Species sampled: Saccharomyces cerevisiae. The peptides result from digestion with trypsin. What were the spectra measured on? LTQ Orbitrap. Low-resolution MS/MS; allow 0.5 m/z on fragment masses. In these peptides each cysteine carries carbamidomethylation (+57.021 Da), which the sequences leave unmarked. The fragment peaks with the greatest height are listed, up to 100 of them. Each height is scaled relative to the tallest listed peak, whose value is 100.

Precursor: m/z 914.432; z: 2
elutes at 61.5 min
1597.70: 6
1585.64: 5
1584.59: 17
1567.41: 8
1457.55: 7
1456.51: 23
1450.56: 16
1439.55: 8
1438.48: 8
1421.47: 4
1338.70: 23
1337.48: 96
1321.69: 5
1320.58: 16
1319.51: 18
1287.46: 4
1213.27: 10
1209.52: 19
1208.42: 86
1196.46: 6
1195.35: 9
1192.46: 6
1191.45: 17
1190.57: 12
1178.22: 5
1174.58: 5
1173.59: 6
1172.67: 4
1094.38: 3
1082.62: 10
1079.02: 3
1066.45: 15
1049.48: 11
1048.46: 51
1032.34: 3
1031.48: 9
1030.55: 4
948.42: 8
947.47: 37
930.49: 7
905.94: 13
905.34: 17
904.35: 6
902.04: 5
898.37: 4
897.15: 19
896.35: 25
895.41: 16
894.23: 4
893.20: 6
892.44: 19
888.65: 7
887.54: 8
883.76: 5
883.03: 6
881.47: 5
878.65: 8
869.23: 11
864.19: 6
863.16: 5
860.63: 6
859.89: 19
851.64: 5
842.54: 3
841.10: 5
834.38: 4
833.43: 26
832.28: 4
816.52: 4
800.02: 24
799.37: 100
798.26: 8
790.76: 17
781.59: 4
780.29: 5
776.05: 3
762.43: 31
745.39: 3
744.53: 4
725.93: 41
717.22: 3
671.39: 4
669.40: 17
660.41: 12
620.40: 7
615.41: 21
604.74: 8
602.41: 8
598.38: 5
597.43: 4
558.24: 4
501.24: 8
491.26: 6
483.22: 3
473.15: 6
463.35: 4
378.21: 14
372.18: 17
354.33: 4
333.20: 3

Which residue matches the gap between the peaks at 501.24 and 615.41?
Between the peaks lies a gap of 114.17, matching asparagine (N), for which the residue mass is 114.04.

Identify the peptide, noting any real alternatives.
TEFIECTNAFNEKPK [99%]

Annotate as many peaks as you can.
[(372.18, "y(3)"), (501.24, "y(4)"), (615.41, "y(5)"), (762.43, "y(6)"), (833.43, "y(7)"), (947.47, "y(8)"), (1048.46, "y(9)"), (1208.42, "y(10)"), (604.74, "y(10)++"), (1337.48, "y(11)"), (669.40, "y(11)++"), (1450.56, "y(12)"), (725.93, "y(12)++"), (1597.70, "y(13)"), (799.37, "y(13)++"), (378.21, "b(3)"), (491.26, "b(4)"), (620.40, "b(5)"), (780.29, "b(6)"), (881.47, "b(7)"), (1066.45, "b(9)"), (1213.27, "b(10)"), (1456.51, "b(12)"), (1584.59, "b(13)"), (483.22, "y(4)-H2O"), (930.49, "y(8)-NH3"), (1030.55, "y(9)-H2O"), (1031.48, "y(9)-NH3"), (1190.57, "y(10)-H2O"), (1191.45, "y(10)-NH3"), (1319.51, "y(11)-H2O"), (660.41, "y(11)-H2O++"), (473.15, "b(4)-H2O"), (863.16, "b(7)-H2O"), (1195.35, "b(10)-H2O"), (1438.48, "b(12)-H2O"), (905.34, "parent-H2O++"), (834.38, "y(7) 13C"), (948.42, "y(8) 13C"), (1032.34, "y(9)-NH3 13C"), (1049.48, "y(9) 13C"), (1192.46, "y(10)-NH3 13C"), (1209.52, "y(10) 13C"), (1320.58, "y(11)-H2O 13C"), (1457.55, "b(12) 13C"), (1585.64, "b(13) 13C")]